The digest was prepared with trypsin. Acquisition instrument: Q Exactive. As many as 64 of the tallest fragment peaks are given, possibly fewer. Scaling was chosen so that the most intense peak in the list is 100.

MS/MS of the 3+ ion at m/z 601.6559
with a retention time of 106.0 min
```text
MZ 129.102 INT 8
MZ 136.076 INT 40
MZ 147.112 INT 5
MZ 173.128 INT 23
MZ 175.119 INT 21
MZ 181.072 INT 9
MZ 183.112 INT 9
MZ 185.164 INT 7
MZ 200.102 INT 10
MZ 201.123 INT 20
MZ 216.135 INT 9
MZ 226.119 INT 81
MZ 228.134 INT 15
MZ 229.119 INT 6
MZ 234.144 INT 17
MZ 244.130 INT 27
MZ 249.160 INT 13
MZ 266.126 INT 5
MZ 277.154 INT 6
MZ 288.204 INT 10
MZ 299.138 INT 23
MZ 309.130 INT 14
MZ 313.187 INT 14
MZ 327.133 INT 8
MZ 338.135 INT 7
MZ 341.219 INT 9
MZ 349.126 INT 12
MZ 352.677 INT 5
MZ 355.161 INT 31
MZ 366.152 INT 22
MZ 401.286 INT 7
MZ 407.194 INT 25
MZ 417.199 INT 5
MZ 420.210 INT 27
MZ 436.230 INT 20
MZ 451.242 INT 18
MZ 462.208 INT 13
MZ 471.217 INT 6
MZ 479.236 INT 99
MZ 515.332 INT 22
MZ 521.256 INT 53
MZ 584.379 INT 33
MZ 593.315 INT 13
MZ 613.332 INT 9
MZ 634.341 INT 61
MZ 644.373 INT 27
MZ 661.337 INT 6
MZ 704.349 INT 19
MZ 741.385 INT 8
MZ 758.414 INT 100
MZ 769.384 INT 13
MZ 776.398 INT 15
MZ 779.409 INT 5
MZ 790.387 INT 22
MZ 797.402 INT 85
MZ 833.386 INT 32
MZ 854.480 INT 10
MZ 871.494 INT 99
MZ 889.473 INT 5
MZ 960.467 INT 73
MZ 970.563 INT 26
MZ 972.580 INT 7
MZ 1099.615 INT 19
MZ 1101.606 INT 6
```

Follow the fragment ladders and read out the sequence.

The precursor appears at m/z 601.6559 with charge 3+; its neutral mass is 1801.946 Da.

Reading the y ions from the C-terminus, with water plus a proton (19.018) as the start:
y1 175.119: +156.101 = R
y2 288.204: +113.085 = L/I
y3 401.286: +113.082 = L/I
y4 515.332: +114.046 = N
y5 644.373: +129.041 = E
y6 758.414: +114.041 = N
y7 871.494: +113.080 = L/I
y8 970.563: +99.069 = V
y9 1099.615: +129.052 = E
Final y -> MH+: 703.34 = a gap, not read here

b series, read from the N-terminus, beginning at a proton (1.007):
b1 181.072: +180.065 = H with the terminal +43.01
b2 309.130: +128.058 = Q
b3 366.152: +57.022 = G
b4 479.236: +113.084 = L/I
b6 704.349: +225.113 = possibly P + Q (order not shown)
b7 833.386: +129.037 = E

So far the sequence reads (carb)-HQGL(225.113 Da)EVLNENLLR, with masses in place of the unread parts. Read L as L or I.

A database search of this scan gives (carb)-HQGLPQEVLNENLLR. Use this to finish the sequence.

225.113 = PQ (calculated 225.111)
Total: 1801.943 Da calculated, 1801.946 Da from the precursor.

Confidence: 90%
Assigned peaks: y1 = 175.119; y2 = 288.204; y3 = 401.286; y4 = 515.332; y5 = 644.373; y6 = 758.414; y7 = 871.494; y8 = 970.563; y9 = 1099.615; b1 = 181.072; b2 = 309.130; b3 = 366.152; b4 = 479.236; b6 = 704.349; b6++ = 352.677; b7 = 833.386; b7++ = 417.199; y6-NH3 = 741.385; y7-NH3 = 854.480; b3-NH3 = 349.126; b4-NH3 = 462.208; a4 = 451.242; int(NLL) = 341.219; int(PQE) = 355.161; int(LNEN) = 471.217